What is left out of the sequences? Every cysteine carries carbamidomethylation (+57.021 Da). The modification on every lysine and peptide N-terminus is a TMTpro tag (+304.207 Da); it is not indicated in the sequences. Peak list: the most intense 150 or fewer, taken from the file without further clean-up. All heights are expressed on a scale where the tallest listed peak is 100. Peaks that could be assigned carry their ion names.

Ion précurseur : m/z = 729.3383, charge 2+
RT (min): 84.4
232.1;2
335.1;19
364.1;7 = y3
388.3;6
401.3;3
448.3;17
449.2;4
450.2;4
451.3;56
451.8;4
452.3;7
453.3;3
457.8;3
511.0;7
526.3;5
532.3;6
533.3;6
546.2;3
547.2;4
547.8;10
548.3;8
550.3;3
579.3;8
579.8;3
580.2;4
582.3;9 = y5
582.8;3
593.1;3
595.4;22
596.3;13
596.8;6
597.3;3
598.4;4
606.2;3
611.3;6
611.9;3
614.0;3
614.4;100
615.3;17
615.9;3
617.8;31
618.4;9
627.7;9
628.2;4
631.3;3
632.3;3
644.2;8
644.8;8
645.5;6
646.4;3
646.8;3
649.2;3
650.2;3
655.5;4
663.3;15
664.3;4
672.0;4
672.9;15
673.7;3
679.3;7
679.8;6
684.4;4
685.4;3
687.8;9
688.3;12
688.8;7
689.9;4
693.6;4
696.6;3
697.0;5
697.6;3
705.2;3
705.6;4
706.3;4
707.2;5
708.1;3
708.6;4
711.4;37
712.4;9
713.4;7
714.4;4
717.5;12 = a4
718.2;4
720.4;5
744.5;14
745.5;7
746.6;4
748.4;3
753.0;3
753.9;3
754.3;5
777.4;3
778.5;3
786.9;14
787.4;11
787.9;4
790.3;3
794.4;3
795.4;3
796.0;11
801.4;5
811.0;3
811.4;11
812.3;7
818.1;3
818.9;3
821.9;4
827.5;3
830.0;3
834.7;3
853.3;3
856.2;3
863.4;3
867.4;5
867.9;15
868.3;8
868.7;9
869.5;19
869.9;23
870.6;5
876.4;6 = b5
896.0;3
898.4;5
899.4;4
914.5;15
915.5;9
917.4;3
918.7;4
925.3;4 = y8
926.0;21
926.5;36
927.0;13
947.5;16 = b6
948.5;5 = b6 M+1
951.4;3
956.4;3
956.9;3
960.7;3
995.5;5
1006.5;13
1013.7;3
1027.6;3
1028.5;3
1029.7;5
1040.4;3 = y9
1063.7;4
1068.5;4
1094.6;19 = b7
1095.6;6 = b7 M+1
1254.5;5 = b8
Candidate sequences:
1) LDPDMAFCAN (moderate)
Measured neutral mass: 1456.662 Da

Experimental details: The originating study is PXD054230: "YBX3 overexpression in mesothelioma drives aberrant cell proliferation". The sample originates from Homo sapiens. Cleavage enzyme: trypsin. Note that the data were acquired on Orbitrap Fusion Lumos with CID fragmentation. MS2 resolution: low (0.5 m/z tolerance).